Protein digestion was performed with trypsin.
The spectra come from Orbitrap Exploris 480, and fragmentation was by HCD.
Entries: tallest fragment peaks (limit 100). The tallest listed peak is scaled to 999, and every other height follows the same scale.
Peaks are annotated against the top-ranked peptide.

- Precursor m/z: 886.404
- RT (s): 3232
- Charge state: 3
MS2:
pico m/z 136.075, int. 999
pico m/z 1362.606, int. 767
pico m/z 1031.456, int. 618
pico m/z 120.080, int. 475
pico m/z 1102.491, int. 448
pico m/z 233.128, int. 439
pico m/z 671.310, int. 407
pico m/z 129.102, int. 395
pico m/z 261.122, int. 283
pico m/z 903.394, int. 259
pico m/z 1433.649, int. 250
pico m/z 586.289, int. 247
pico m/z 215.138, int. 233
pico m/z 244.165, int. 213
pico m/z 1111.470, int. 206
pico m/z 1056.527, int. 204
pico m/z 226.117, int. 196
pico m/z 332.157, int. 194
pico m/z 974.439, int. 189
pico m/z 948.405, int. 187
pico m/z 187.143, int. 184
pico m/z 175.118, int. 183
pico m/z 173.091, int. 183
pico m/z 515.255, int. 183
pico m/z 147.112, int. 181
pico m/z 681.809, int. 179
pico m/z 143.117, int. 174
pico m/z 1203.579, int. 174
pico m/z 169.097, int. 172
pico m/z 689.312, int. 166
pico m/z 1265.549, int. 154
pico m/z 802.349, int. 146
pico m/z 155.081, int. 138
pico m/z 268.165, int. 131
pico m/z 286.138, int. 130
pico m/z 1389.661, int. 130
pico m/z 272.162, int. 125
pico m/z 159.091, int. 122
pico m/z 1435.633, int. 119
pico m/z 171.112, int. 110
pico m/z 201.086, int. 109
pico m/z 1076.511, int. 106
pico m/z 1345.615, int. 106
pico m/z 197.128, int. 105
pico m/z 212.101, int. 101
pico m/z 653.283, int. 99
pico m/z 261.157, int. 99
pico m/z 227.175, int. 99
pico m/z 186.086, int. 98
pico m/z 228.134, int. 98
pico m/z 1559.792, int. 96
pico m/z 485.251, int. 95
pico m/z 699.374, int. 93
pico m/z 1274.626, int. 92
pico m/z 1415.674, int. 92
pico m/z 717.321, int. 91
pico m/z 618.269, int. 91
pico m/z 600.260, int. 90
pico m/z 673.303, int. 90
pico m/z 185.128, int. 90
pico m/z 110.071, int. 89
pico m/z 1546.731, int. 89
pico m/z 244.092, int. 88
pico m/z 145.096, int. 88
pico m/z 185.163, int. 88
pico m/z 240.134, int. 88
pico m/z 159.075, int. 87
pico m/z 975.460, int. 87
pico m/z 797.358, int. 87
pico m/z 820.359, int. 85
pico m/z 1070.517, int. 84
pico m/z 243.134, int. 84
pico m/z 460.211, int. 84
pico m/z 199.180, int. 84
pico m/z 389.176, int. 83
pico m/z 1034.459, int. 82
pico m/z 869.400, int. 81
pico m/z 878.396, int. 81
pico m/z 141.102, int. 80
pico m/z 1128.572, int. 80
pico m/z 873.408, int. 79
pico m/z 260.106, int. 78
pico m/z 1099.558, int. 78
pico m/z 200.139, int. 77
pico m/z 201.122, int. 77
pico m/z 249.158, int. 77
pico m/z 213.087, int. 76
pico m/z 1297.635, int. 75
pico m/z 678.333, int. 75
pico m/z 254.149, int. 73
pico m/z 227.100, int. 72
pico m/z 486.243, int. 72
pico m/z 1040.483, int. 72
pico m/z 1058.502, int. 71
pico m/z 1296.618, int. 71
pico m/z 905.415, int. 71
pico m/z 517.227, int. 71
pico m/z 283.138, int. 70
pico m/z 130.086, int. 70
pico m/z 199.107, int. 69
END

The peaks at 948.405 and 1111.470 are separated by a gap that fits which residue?
Between the peaks lies a gap of 163.065, matching tyrosine (Y), for which the residue mass is 163.063.

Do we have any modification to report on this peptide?
No, none to report.

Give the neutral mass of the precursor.
That works out to 2656.190 Da: (m/z − 1.00728) × 3.

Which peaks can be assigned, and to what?
120.080 is imm(F); 136.075 is imm(Y); 141.102 is int. AP-CO; 145.096 is a2+; 155.081 is b2-H2O+; 159.075 is int. AS; 169.097 is int. AP; 173.091 is b2+; 175.118 is y1+; 185.128 is int. IA; 226.117 is b3-H2O+; 233.128 is int. PY-CO; 243.134 is y3++; 260.106 is int. MQ; 261.122 is int. PY; 332.157 is int. APY; 485.251 is y3+; 600.260 is b7-H2O+; 618.269 is b7+; 671.310 is y5+; 673.303 is y12-NH3++; 681.809 is y12++; 689.312 is b8+; 717.321 is y13++; 802.349 is y6+; 820.359 is b9+; 903.394 is y7+; 948.405 is b10+; 974.439 is y8+; 1031.456 is y9+; 1102.491 is y10+; 1111.470 is b11+; 1265.549 is y11+; 1362.606 is y12+; 1433.649 is y13+; 1546.731 is y14+

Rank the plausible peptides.
* ATASESAAMQYIAPYAGATMGEYFR, confident

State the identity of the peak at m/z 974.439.
The annotation at m/z 974.439 is y8+, which stands for the last 8 residues (ATMGEYFR), charge 1+.